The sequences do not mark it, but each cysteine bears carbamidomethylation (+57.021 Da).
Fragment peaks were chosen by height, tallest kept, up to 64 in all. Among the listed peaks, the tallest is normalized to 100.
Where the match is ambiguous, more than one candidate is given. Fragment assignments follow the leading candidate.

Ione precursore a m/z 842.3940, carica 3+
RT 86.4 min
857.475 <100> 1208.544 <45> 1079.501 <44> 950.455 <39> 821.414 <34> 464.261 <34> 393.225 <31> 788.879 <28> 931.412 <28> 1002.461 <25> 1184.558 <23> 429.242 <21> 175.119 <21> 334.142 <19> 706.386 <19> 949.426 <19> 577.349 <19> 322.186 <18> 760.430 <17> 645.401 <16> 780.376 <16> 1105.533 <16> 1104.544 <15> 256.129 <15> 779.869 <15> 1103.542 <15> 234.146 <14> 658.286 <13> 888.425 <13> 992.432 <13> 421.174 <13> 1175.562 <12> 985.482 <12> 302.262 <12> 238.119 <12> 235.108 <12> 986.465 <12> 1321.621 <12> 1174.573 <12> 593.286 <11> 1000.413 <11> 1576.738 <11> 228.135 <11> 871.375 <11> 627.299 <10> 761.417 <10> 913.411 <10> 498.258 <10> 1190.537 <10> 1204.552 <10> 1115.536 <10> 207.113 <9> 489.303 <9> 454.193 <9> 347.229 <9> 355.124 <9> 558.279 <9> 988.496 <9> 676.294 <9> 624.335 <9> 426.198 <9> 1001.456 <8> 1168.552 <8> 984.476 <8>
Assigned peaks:
- y1 +R, 175.119
- y2 +F, 322.186
- y3 +A, 393.225
- y4 +A, 464.261
- y5 +L, 577.349
- y6 +E, 706.386
- y7 +D, 821.414
- y8 +E, 950.455
- y9 +E, 1079.501
- y10 +E, 1208.544
- y11 +I, 1321.621
- y14 +PGT, 1576.738
- y14(2+), 788.879
- y21(2+), 1105.533
- y22(3+) +E, 780.376
- b7, 676.294
- b10 +SSV, 949.426
- b13 +PGT, 1204.552
- y10-H2O, 1190.537
- y14-H2O(2+), 779.869
- b4-H2O, 355.124
- b5-H2O, 454.193
- b7-H2O, 658.286
- b10-H2O, 931.412
- internal FS-CO, 207.113
- internal FS, 235.108
- internal PGT-H2O, 238.119
- internal PGT, 256.129
- internal PGTIE, 498.258
- internal PGTIEE, 627.299
ID: EGEGVGFSSVPGTIEEEDELAAFR, firm
Modified residues: none; Molecular formula: C109H165N27O42; Theoretical neutral mass: 2524.1605 Da; Precursor mass error: -0.1 ppm; Backbone bonds with an ion: 15 of 23; Protein's organism: Ectocarpus siliculosus; Observed mass: 2524.160 Da; Residues the ladder does not order: E1-G2, G4-F7, S8-V10, P11-T13

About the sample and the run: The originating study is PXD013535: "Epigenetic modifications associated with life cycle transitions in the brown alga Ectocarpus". The sample was prepared from Ectocarpus siliculosus. Sample details: strain: Ec32; material: histones from isolated nuclei; extract: acid-extracted histones, SDS-PAGE gel band, protease digest. The enzyme used for digestion was trypsin. Acquired on Q Exactive HF-X with HCD.